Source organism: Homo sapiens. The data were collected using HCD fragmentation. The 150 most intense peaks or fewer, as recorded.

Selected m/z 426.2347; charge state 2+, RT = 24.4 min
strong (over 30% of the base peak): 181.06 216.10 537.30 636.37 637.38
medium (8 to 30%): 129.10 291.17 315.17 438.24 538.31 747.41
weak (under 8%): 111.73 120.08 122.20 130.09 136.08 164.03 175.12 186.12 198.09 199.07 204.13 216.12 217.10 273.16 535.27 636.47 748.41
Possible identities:
* SQVVFSGK, 99%
Mods: none; Elemental formula: C38H62N10O12; Monoisotopic mass: 850.4549 Da; From protein: Lymphotoxin-alpha (LTA, P01374); Species: Homo sapiens; Stretches of unproven order: S1-Q2, G7-K8
Identified fragments: {"120.08": "immonium F", "129.10": "y1-H2O", "130.09": "y1-NH3", "186.12": "y2-H2O", "198.09": "b2-H2O", "199.07": "b2-NH3", "204.13": "y2", "216.10": "b2", "217.10": "b2 13C", "273.16": "y3-H2O", "291.17": "y3", "315.17": "b3", "438.24": "y4", "537.30": "y5", "538.31": "y5 13C", "636.37": "y6", "637.38": "y6 13C", "747.41": "y7-NH3", "748.41": "y7-NH3 13C"}